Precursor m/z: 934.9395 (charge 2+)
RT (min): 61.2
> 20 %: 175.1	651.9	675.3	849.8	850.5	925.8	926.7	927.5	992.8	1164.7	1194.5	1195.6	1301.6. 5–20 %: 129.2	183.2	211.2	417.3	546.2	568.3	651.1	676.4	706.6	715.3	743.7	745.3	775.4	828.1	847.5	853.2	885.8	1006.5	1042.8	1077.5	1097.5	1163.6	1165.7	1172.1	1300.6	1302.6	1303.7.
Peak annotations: 175.1: y1+, 675.3: y5+, 925.8: precursor-H2O++, 1194.5: b10+, 1195.6: b10+ isotope, 417.3: y3+, 129.2: a1+, 546.2: y4+, 706.6: y11++, 847.5: b7+, 676.4: y5+ isotope
Shortlist:
1) RLSTIFEECDEELER | fairly confident, 90%
Modified residues: none | Formula: C78H125N21O30S | Theoretical neutral mass: 1867.8622 Da | Precursor error: +1.2 ppm | Share of listed intensity explained: 26% | Bonds covered: 6 of 14 | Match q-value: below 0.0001 | Observed mass: 1867.864 Da | Order not fixed by the main ion series: R1-T4, I5-E7, E8-D10, L13-E14

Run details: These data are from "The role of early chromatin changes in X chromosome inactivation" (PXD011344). The sample under study is from Mus musculus. The digestion used trypsin. MS/MS on Orbitrap Fusion, fragmentation by HCD. Low-resolution MS/MS; allow 0.5 m/z on fragment masses.